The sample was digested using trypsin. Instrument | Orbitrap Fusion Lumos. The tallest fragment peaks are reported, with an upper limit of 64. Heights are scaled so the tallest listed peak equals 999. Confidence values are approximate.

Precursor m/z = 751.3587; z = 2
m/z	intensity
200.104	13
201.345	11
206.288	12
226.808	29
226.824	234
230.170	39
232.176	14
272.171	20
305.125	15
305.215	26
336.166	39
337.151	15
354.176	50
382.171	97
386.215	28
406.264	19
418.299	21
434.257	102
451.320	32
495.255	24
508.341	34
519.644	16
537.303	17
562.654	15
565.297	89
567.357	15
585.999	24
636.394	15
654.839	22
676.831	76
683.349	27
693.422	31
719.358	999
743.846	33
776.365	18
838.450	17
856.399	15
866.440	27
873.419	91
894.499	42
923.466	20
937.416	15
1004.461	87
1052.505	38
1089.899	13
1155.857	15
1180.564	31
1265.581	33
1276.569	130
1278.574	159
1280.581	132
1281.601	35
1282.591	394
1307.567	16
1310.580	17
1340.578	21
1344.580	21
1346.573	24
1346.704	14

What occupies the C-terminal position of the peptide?
Arginine (R).

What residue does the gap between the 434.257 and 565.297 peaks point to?
Subtraction gives 131.040, which matches the residue mass of methionine (M) (131.040).

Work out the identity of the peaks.
parent-CH4SO²⁺ (719.358), b1 (434.257), y8-CH4SO (873.419), b2 (565.297), y9-CH4SO (1004.461), b7 (1052.505), b8 (1180.564), y3-CH4SO (386.215), b5 (866.440), whole tag (305.215), b6 (923.466), a1 (406.264), y7-CH4SO (776.365), a2 (537.303), a5 (838.450), b9-NH3 (1310.580), y2-NH3 (305.125), y8 (937.416)

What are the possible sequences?
[+304.2071]-EMPGFGEQM[+15.9949]R
How sure: 0.99